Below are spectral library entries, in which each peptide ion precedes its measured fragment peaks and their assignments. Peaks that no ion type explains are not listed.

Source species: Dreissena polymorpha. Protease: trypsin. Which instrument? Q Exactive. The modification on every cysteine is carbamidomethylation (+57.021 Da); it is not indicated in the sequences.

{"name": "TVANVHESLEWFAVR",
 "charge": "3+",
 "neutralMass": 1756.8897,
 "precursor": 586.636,
 "peaks": [[159.09, 218, "immonium W"], [173.13, 999, "a(2)"], [175.12, 303, "y(1)"], [186.09, 111, "internal-AN"], [201.12, 215, "b(2)"], [249.10, 50, "internal-HE-H2O"], [267.11, 102, "internal-HE"], [274.19, 51, "y(2)"], [345.22, 122, "y(3)"], [422.22, 86, "internal-ANVH"], [492.29, 177, "y(4)"], [637.32, 138, "y(10)(2+)"], [678.37, 228, "y(5)"], [779.39, 101, "y(13)(2+)"], [807.42, 109, "y(6)"], [920.49, 67, "y(7)"], [1007.53, 357, "y(8)"], [1136.57, 327, "y(9)"], [1273.64, 166, "y(10)"]]}
Match probability: 99%